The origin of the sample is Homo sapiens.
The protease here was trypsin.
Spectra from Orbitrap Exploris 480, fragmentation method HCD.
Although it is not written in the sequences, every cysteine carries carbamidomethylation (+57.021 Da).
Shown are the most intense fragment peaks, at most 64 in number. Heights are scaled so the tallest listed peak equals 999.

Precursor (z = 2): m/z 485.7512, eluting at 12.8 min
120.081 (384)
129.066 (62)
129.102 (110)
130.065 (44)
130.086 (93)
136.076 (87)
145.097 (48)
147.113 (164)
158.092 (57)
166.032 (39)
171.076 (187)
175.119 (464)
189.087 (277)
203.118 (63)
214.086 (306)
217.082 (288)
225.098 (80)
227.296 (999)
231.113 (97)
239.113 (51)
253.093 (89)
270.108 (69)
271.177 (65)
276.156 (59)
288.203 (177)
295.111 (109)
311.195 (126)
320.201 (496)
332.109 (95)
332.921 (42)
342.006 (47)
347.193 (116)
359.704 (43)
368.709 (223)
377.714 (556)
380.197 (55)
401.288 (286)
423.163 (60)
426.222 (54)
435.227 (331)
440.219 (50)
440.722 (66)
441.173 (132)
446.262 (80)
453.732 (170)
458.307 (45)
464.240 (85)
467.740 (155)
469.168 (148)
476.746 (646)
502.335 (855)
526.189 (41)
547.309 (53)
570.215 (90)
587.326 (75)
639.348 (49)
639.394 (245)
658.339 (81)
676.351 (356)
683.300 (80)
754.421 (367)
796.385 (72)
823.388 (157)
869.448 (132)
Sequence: TDDHTLIR
Certainty: high
Also possible: n/a
Chemical formula: C40H67N13O15 | Calculated monoisotopic mass: 969.4880 Da | Error: -0.1 ppm | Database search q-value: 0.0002 | Protein: Annexin A5 (ANXA5, P08758) | Protein's organism: Homo sapiens | Observed mass: 969.488 Da | Cleavage: one end was not made by the enzyme
Peak identities:
- 502.335: y(4)
- 476.746: precursor-18^2
- 377.714: y(6)^2
- 320.201: y(5)^2
- 175.119: y(1)
- 754.421: y(6)
- 435.227: y(7)^2
- 217.082: b(2)
- 401.288: y(3)
- 189.087: a(2)
- 639.394: y(5)
- 368.709: y(6)-18^2
- 288.203: y(2)
- 469.168: b(4)
- 441.173: a(4)
- 869.448: y(7)
- 311.195: y(5)-18^2
- 332.109: b(3)
- 570.215: b(5)
- 253.093: int(DH)
- 683.300: b(6)
- 225.098: int(DH-28)
- 796.385: b(7)
- 271.177: y(2)-17
- 158.092: y(1)-17
- 426.222: y(7)-18^2
- 239.113: int(HT)